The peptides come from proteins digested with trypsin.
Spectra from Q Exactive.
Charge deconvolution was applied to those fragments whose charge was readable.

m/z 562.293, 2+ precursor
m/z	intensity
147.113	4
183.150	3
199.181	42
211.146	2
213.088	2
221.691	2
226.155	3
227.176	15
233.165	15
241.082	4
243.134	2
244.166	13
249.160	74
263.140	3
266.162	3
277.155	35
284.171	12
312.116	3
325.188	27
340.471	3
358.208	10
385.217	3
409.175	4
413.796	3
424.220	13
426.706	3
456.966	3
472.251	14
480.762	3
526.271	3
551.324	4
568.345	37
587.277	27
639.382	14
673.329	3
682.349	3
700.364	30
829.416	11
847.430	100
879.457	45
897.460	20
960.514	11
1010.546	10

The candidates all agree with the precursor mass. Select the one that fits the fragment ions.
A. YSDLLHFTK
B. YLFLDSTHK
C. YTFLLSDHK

It's B: YLFLDSTHK. The number of matched b and y ions is 3 for A, 11 for B and 4 for C.

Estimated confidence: 0.99
Assigned peaks:
y1: 147.113
y2: 284.171
y3: 385.217
y4: 472.251
y5: 587.277
y6: 700.364
y7: 847.430
y8: 960.514
y8^2: 480.762
b2: 277.155
b3: 424.220
y2-18: 266.162
y6-18: 682.349
y7-18: 829.416
a2: 249.160